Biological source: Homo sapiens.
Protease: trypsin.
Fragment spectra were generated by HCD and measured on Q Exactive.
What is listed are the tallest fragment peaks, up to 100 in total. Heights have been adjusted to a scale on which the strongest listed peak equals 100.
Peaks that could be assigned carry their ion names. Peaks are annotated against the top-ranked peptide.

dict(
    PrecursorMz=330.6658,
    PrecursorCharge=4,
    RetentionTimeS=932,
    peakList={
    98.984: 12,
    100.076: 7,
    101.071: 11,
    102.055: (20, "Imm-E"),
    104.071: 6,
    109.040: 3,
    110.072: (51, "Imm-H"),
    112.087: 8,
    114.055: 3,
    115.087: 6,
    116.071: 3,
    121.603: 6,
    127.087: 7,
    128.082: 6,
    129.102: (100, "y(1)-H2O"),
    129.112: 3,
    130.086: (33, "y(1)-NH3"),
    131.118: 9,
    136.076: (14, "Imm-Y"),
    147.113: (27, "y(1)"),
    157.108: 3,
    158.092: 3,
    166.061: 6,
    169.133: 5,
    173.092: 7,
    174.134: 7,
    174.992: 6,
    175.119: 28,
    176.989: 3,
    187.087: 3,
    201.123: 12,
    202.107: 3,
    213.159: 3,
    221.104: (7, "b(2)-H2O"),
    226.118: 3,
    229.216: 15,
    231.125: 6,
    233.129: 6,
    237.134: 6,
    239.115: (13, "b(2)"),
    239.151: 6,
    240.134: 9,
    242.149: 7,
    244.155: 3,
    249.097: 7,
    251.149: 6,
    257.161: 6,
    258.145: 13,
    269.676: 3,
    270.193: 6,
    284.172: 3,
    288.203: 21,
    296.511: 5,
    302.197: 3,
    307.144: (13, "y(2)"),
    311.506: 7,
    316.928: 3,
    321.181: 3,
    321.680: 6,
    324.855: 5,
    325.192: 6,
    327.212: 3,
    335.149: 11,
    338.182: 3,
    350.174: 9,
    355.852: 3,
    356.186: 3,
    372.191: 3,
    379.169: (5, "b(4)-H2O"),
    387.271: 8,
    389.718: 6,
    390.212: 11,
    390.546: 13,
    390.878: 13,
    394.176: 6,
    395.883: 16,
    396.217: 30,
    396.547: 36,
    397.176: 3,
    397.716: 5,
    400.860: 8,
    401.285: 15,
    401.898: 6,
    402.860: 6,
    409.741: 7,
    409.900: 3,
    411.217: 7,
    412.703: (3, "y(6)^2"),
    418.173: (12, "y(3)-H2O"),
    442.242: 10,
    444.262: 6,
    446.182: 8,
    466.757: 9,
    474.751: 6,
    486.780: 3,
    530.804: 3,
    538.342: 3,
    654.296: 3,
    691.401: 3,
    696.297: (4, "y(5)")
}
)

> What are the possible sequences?
THTGVKPYEC(+57.02)K
Certainty: 0.98

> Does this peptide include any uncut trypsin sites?
There are none.

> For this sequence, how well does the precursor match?
Theoretical m/z 330.6658; mass error +0.1 ppm.

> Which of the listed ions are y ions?
y1, y2, y5 and y6.

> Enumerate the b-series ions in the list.
b2.